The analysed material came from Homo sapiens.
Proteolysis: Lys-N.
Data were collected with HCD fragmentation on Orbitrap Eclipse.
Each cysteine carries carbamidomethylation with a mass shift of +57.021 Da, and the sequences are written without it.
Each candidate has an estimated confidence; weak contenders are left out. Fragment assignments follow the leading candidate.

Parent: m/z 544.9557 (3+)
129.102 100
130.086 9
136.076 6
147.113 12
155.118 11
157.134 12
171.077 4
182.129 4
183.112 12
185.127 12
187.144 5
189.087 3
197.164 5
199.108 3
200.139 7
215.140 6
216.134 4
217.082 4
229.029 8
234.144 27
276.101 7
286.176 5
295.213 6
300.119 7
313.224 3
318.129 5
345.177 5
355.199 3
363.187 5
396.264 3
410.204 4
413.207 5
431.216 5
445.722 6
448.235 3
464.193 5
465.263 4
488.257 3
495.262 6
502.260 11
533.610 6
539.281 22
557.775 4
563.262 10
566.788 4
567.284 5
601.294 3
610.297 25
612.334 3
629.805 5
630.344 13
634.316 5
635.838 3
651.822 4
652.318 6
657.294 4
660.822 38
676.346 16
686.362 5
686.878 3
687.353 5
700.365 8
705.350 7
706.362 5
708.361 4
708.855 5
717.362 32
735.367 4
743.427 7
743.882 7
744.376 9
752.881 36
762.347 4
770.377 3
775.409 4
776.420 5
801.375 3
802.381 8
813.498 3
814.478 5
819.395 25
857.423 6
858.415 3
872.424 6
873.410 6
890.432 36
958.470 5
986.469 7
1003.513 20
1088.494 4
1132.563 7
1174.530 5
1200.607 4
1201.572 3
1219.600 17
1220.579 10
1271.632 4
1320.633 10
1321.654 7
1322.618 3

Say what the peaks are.
y1-H2O 129.102, y12++ 660.822, y8 890.432, y14++ 752.881, y13++ 717.362, y2 234.144, y7 819.395, y11++ 610.297, precursor-NH3+++ 539.281, y9 1003.513, y11 1219.600, b6 630.344, b2-NH3 183.112, internal-AL-CO 157.134, y1 147.113, internal-AL 185.127, y9++ 502.260, y12 1320.633, y14-NH3++ 744.376, y1-NH3 130.086, y7-NH3 802.381, b13++ 700.365, b2 200.139, y10 1132.563, internal-TSE-H2O 300.119, b14++ 743.882, b7 743.427, y6 705.350, y8-NH3 873.410, y8-H2O 872.424, y12-NH3++ 652.318, internal-LT 215.140, b3-H2O 295.213, y8++ 445.722, y3-H2O 345.177, internal-LT-CO 187.144, y3 363.187, internal-TSE 318.129, y13-NH3++ 708.855, internal-LTSE 431.216, y6-H2O 687.353, b8 814.478, y5 634.316, internal-ALT 286.176, internal-TS-H2O 171.077, y10++ 566.788, b2-H2O 182.129, y7++ 410.204, y10-H2O++ 557.775, internal-SE 217.082, y2-H2O 216.134, b14-NH3++ 735.367, y12-H2O++ 651.822, y13-H2O++ 708.361, b12++ 635.838, b6-H2O 612.334, y11-H2O++ 601.294, b3 313.224, y7-H2O 801.375, internal-TS 189.087, y11-H2O 1201.572, b4-H2O 396.264

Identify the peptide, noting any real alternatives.
KALTSELANARDESK
ID confidence: 0.99
Other candidates: -

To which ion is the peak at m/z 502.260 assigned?
m/z 502.260 is y9++: the last 9 residues (LANARDESK), charge 2+.